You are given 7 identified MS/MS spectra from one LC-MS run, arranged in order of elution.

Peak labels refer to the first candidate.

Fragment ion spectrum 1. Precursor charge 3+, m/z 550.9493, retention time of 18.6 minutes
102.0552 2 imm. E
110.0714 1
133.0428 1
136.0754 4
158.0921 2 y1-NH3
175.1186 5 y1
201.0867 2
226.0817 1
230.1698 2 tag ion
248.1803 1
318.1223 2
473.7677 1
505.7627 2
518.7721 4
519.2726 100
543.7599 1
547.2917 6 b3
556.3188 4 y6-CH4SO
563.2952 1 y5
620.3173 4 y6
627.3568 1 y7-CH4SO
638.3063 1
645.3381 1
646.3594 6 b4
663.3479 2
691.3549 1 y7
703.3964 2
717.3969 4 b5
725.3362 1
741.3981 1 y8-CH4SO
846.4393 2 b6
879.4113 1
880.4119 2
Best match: [TMT6plex]-STEVAENAGGM[Oxidation]LAR (99%)
Mods: a TMT 6/10/11-plex tag on the N-terminus and oxidation on M11
Chemical formula: C64[13C]4H116N19[15N]O25S
Monoisotopic mass: 1649.8246 Da
Mass error: +0.9 ppm
Bonds covered: 8 of 13
Stretches of unproven order: S1-E3, G10-A13

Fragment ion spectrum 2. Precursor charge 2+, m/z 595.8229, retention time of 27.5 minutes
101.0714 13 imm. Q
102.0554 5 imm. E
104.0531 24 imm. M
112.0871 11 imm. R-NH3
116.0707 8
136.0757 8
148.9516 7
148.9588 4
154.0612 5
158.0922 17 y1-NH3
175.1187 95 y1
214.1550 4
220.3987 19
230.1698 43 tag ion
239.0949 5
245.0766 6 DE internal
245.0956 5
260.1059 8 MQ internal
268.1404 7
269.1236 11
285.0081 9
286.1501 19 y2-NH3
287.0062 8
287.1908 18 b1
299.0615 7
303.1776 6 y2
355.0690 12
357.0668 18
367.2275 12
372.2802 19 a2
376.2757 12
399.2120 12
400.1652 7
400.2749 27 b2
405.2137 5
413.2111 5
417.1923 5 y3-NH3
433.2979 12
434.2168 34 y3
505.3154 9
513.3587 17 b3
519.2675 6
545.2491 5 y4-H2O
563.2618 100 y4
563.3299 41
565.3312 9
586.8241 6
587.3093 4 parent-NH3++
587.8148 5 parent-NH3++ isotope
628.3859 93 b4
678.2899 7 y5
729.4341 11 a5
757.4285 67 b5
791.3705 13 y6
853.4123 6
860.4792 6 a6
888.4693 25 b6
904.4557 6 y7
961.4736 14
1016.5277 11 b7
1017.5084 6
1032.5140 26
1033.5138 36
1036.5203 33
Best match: [TMT6plex]-GIIDEMQR (99%)
Mods: a TMT 6/10/11-plex tag on the N-terminus
Chemical formula: C47[13C]4H88N13[15N]O16S
Monoisotopic mass: 1189.6328 Da
Mass error: -1.3 ppm
Bonds covered: 7 of 7
Stretches of unproven order: none

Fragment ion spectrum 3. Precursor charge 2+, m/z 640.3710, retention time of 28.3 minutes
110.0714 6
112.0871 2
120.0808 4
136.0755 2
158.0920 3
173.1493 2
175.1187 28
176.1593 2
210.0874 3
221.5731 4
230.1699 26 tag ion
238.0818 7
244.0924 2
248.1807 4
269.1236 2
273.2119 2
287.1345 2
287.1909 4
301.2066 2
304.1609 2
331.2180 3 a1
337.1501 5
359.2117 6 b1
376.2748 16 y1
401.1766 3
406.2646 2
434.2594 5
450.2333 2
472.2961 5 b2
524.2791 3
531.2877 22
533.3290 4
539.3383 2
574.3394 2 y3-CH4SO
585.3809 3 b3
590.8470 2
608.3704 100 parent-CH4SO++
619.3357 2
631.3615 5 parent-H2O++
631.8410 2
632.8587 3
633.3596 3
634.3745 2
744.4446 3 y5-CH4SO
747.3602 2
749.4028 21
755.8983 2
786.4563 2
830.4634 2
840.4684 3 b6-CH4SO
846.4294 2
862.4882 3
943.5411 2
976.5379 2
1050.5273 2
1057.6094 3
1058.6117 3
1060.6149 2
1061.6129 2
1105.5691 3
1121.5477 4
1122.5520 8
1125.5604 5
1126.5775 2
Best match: [TMT6plex]-ELLGM[Oxidation]DK[TMT6plex] (90%)
Mods: a TMT 6/10/11-plex tag on the N-terminus, oxidation on M5 and a TMT 6/10/11-plex tag on K7
Chemical formula: C50[13C]8H100N10[15N]2O17S
Monoisotopic mass: 1278.7259 Da
Mass error: +1.2 ppm
Bonds covered: 4 of 6
Stretches of unproven order: G4-D6
Probable co-eluting peptide: [TMT6plex]-GFVTDINER (2+), giving 175.12 y1, 304.16 y2, 434.26 b2, 531.29 y4, 533.33 b3, 634.37 b4, 747.36 y6, 749.40 b5, 846.43 y7, 862.49 b6, 1105.57 b8

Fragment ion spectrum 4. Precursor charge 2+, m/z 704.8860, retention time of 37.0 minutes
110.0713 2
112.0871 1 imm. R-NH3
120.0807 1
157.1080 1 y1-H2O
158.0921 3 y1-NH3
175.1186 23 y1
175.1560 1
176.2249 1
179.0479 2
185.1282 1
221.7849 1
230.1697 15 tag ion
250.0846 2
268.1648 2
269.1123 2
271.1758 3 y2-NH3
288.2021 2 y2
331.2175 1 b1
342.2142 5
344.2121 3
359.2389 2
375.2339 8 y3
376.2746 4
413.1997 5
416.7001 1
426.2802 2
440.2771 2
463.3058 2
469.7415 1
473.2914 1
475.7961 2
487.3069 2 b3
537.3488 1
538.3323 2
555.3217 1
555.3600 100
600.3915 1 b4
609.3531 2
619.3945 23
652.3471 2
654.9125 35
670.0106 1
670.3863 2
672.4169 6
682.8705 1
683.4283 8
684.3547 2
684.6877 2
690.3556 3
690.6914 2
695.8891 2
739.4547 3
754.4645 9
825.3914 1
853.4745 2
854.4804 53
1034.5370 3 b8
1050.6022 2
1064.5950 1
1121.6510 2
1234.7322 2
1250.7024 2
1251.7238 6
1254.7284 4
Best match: [TMT6plex]-TGVLSTMDSLR (90%)
Mods: a TMT 6/10/11-plex tag on the N-terminus
Chemical formula: C56[13C]4H106N15[15N]O20S
Monoisotopic mass: 1407.7595 Da
Mass error: -1.4 ppm
Bonds covered: 6 of 10
Stretches of unproven order: G2-V3, S5-D8

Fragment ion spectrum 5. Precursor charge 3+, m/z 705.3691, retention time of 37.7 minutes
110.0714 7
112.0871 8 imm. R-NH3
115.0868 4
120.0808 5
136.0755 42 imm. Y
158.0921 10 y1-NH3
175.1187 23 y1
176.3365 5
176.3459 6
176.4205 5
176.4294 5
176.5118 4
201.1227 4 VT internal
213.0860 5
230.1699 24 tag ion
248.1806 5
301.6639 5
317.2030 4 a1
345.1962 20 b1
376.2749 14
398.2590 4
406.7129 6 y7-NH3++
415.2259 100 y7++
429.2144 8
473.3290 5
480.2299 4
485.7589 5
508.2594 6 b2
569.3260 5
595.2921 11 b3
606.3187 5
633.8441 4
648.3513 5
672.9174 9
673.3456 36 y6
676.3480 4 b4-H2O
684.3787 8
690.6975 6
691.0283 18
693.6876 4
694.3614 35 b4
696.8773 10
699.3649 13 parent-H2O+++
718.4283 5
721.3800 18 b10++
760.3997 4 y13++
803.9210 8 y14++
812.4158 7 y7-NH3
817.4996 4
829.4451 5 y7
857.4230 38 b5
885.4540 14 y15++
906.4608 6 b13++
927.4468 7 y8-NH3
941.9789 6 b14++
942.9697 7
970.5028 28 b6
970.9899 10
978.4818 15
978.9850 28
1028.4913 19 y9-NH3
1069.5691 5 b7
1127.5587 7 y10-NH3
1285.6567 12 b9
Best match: [TMT6plex]-DYSVYLVTDRPLC[Carbamidomethyl]AGR (99%)
Mods: a TMT 6/10/11-plex tag on the N-terminus and carbamidomethylation on C13
Chemical formula: C90[13C]4H149N24[15N]O28S
Monoisotopic mass: 2113.0829 Da
Mass error: +1.2 ppm
Bonds covered: 12 of 15
Protein: Thiamine-phosphate synthase (thiE, A0ABX6NDD4)
Organism: Oceanidesulfovibrio marinus
Stretches of unproven order: T8-D9, P11-C13

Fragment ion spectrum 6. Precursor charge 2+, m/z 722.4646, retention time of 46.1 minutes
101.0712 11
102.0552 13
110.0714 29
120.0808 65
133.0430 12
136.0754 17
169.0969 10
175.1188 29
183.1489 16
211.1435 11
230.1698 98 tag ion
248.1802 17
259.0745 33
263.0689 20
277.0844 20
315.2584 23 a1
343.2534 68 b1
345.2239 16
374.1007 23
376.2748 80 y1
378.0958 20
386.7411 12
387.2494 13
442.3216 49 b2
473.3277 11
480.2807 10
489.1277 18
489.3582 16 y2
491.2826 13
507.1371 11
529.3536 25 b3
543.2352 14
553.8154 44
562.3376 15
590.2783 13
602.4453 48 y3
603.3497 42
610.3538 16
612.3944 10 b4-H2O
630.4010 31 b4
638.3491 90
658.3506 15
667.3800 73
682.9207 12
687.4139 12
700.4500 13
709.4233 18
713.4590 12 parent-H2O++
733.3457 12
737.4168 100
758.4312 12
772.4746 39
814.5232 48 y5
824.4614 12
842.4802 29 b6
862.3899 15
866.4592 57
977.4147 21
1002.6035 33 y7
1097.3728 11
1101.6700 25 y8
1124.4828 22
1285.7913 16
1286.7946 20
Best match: [TMT6plex]-LVSTPDLLK[TMT6plex] (99%)
Mods: a TMT 6/10/11-plex tag on the N-terminus and a TMT 6/10/11-plex tag on K9
Chemical formula: C61[13C]8H120N12[15N]2O18
Monoisotopic mass: 1442.9114 Da
Mass error: +2.2 ppm
Bonds covered: 7 of 8
Stretches of unproven order: P5-D6

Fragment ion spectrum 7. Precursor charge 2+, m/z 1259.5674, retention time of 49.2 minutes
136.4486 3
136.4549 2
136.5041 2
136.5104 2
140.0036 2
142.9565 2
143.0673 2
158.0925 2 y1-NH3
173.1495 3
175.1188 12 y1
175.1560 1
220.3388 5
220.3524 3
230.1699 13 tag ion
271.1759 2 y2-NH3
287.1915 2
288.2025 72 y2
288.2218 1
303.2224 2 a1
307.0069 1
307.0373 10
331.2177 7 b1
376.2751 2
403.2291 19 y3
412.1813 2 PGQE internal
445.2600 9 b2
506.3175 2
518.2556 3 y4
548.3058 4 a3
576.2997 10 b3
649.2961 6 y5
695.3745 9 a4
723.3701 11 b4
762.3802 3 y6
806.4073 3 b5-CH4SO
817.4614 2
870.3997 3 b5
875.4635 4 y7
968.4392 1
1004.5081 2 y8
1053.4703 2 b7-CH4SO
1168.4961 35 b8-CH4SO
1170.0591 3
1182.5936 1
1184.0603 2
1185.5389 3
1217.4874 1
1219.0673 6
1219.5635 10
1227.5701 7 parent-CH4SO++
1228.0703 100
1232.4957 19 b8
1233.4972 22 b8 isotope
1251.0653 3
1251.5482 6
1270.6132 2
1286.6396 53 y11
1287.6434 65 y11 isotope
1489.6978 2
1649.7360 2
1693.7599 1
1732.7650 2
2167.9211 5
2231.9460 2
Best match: [TMT6plex]-TNMFM[Oxidation]C[Carbamidomethyl]SDPGQELIMDDLR (99%)
Mods: a TMT 6/10/11-plex tag on the N-terminus, oxidation on M5 and carbamidomethylation on C6
Chemical formula: C101[13C]4H169N26[15N]O36S4
Monoisotopic mass: 2517.1211 Da
Mass error: -0.3 ppm
Bonds covered: 14 of 18
Stretches of unproven order: C6-D8, P9-Q11

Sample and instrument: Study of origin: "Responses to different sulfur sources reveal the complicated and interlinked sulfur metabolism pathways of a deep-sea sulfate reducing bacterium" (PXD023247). This one is from Oceanidesulfovibrio marinus. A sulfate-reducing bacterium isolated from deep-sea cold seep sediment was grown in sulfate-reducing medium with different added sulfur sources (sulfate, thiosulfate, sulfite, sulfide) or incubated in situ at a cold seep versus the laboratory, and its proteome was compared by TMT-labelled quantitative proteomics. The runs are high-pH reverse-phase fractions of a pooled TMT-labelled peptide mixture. Sample conditions: run type: fraction series; strain: CS1; material: cells. The protease used was trypsin. Acquisition: HCD on Q Exactive Plus.